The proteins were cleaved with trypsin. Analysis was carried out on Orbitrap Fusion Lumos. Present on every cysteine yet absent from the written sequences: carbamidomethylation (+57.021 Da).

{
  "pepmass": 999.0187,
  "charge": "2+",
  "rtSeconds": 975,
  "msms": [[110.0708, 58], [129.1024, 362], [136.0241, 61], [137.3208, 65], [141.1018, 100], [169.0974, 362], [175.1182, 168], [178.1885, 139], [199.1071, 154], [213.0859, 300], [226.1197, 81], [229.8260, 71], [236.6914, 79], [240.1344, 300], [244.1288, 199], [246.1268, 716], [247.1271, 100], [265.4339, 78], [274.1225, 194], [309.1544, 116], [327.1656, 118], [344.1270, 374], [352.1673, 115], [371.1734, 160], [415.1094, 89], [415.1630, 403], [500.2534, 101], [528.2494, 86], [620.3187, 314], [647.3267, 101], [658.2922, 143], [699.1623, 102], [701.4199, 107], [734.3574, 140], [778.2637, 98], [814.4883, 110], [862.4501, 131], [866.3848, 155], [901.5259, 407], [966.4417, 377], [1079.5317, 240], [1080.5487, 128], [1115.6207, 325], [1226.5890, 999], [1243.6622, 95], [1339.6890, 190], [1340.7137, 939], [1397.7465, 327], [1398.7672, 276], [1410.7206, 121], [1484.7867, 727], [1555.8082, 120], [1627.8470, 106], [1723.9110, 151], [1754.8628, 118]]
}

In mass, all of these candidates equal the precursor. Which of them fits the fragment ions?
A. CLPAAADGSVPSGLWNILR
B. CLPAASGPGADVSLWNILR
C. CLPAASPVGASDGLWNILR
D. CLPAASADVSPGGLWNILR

The answer is B. Tally of matched b and y ions: 9 for A, 14 for B, 10 for C and 10 for D.

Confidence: 99%
Labelled peaks: 175.12: y1, 701.42: y5, 814.49: y6, 901.53: y7, 1115.62: y9, 1243.66: y11, 1340.71: y12, 1397.75: y13, 1484.79: y14, 1555.81: y15, 1723.91: y17, 862.45: y17++, 274.12: b2, 371.17: b3, 246.13: a2, 226.12: int PGA, 240.13: int PAA, 327.17: int PAAS